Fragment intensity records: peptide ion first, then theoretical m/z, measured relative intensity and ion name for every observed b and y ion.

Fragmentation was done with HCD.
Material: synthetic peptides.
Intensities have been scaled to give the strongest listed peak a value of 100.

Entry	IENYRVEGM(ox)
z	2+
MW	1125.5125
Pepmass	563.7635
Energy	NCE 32
|ProductMz|I(rel) [%]|Annotation|
|:-:|:-:|:-:|
|166.053|29|y1+|
|223.075|27|y2+|
|243.134|45|b2+|
|352.117|2|y3+|
|357.177|7|b3+|
|451.186|2|y4+|
|607.287|14|y5+|
|676.341|14|b5+|
|770.350|21|y6+|
|775.410|6|b6+|
|884.393|100|y7+|
|904.452|23|b7+|
|961.474|13|b8+|
|1013.436|56|y8+|
//

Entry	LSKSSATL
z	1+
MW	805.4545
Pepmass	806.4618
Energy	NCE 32
|ProductMz|I(rel) [%]|Annotation|
|:-:|:-:|:-:|
|329.218|52|b3+|
|416.250|85|b4+|
|503.282|35|b5+|
|574.320|100|b6+|
|606.346|55|y6+|
|675.367|57|b7+|
|693.378|46|y7+|
//

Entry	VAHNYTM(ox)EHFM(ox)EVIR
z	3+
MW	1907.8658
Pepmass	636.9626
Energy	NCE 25
|ProductMz|I(rel) [%]|Annotation|
|:-:|:-:|:-:|
|171.113|8|b2+|
|175.119|20|y1+|
|308.172|52|b3+|
|387.271|4|y3+|
|422.215|16|b4+|
|474.242|12|y7++|
|550.235|20|b9++|
|585.278|8|b5+|
|612.281|8|y9++|
|623.769|12|b10++|
|662.805|28|y10++|
|663.349|8|y5+|
|744.336|44|y11++|
|761.808|8|b12++|
|801.358|100|y12++|
|810.418|12|y6+|
|811.342|4|b13++|
|867.884|8|b14++|
|869.887|36|y13++|
|947.477|4|y7+|
|962.404|4|b8+|
|1076.519|4|y8+|
//

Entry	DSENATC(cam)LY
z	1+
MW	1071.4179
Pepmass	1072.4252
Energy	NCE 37
|ProductMz|I(rel) [%]|Annotation|
|:-:|:-:|:-:|
|182.081|14|y1+|
|203.066|36|b2+|
|295.165|18|y2+|
|332.109|29|b3+|
|446.152|35|b4+|
|517.189|100|b5+|
|618.237|9|b6+|
//

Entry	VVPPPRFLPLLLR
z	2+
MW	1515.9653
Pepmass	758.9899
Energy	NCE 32
|ProductMz|I(rel) [%]|Annotation|
|:-:|:-:|:-:|
|175.119|27|y1+|
|199.144|7|b2+|
|288.203|3|y2+|
|296.197|2|b3+|
|397.240|3|b7++|
|562.869|2|y9++|
|611.395|7|y10++|
|659.922|100|y11++|
|709.456|4|y12++|
|724.508|2|y6+|
|871.576|5|y7+|
|1116.693|3|b10+|
|1124.730|1|y9+|
|1221.783|4|y10+|
|1229.777|4|b11+|
|1318.836|2|y11+|
|1342.861|13|b12+|
//

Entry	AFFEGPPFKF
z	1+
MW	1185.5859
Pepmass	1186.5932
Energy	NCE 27
|ProductMz|I(rel) [%]|Annotation|
|:-:|:-:|:-:|
|219.113|2|b2+|
|294.181|5|y2+|
|366.181|3|b3+|
|441.250|2|y3+|
|538.302|7|y4+|
|552.245|4|b5+|
|635.355|100|y5+|
|649.298|8|b6+|
|692.377|70|y6+|
|746.351|6|b7+|
|821.419|18|y7+|
|893.419|16|b8+|
|968.488|19|y8+|
|1021.514|15|b9+|
|1115.556|2|y9+|
//

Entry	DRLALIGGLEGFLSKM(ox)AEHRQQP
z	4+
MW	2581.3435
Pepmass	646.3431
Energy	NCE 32
|ProductMz|I(rel) [%]|Annotation|
|:-:|:-:|:-:|
|116.071|38|y1+|
|272.135|2|b2+|
|333.178|2|y5++|
|341.716|3|b6++|
|370.227|11|b7++|
|398.737|13|b8++|
|447.563|5|y11+++|
|456.257|22|b4+|
|496.586|4|y12+++|
|506.735|2|y8++|
|515.593|11|y13+++|
|528.289|11|y4+|
|558.607|14|y14+++|
|569.341|98|b5+|
|570.783|6|y9++|
|596.302|10|y15+++|
|614.299|33|y10++|
|615.309|13|y16+++|
|634.316|13|y17+++|
|665.348|16|y5+|
|670.841|26|y11++|
|672.011|3|y18+++|
|682.425|43|b6+|
|739.446|19|b7+|
|744.375|15|y12++|
|772.886|98|y13++|
|794.390|5|y6+|
|796.468|100|b8+|
|823.101|5|b22+++|
|837.407|56|y14++|
|865.427|7|y7+|
|893.949|9|y15++|
|909.552|22|b9+|
|922.460|8|y16++|
|950.970|34|y17++|
|1012.463|4|y8+|
|1038.594|3|b10+|
|1095.616|5|b11+|
//

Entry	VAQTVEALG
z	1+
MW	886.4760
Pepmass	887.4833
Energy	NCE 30
|ProductMz|I(rel) [%]|Annotation|
|:-:|:-:|:-:|
|171.113|22|b2+|
|299.171|91|b3+|
|400.219|100|b4+|
|499.287|40|b5+|
|628.330|34|b6+|
|699.367|50|b7+|
|812.451|14|b8+|
//

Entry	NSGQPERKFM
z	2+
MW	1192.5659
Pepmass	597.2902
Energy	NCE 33
|ProductMz|I(rel) [%]|Annotation|
|:-:|:-:|:-:|
|150.058|5|y1+|
|202.082|31|b2+|
|259.104|11|b3+|
|297.127|8|y2+|
|387.162|13|b4+|
|404.213|10|y6++|
|425.222|2|y3+|
|449.230|1|b8++|
|496.753|10|y8++|
|522.765|18|b9++|
|540.269|17|y9++|
|581.323|6|y4+|
|710.365|2|y5+|
|769.359|2|b7+|
|807.418|100|y6+|
|897.454|9|b8+|
|935.477|6|y7+|
|992.498|20|y8+|
|1079.530|3|y9+|
//

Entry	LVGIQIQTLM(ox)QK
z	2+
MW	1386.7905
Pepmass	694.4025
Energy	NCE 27
|ProductMz|I(rel) [%]|Annotation|
|:-:|:-:|:-:|
|147.113|6|y1+|
|213.160|59|b2+|
|270.181|77|b3+|
|275.171|9|y2+|
|383.265|22|b4+|
|422.207|37|y3+|
|503.273|13|y8++|
|511.324|24|b5+|
|535.291|18|y4+|
|559.816|7|y9++|
|588.326|8|y10++|
|624.408|13|b6+|
|636.339|44|y5+|
|637.860|13|y11++|
|752.466|5|b7+|
|764.397|70|y6+|
|853.514|4|b8+|
|877.481|79|y7+|
|1005.540|100|y8+|
|1113.634|2|b10+|
|1118.624|8|y9+|
|1175.645|87|y10+|
|1241.692|1|b11+|
|1274.714|2|y11+|
//

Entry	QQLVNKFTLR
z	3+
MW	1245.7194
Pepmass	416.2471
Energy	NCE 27
|ProductMz|I(rel) [%]|Annotation|
|:-:|:-:|:-:|
|175.119|14|y1+|
|257.124|5|b2+|
|268.663|8|y4++|
|288.203|14|y2+|
|332.711|15|y5++|
|370.208|3|b3+|
|389.251|77|y3+|
|389.732|55|y6++|
|439.266|47|y7++|
|495.808|50|y8++|
|536.319|100|y4+|
|559.838|3|y9++|
|583.320|2|b5+|
|664.414|17|y5+|
|778.457|21|y6+|
|877.525|3|y7+|
//

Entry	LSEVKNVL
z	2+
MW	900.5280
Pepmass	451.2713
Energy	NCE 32
|ProductMz|I(rel) [%]|Annotation|
|:-:|:-:|:-:|
|132.102|100|y1+|
|201.123|82|b2+|
|231.170|7|y2+|
|330.166|19|b3+|
|345.213|8|y3+|
|429.234|16|b4+|
|473.308|89|y4+|
|557.329|11|b5+|
|572.377|52|y5+|
|671.372|55|b6+|
|701.419|40|y6+|
|770.441|35|b7+|
|788.451|84|y7+|
//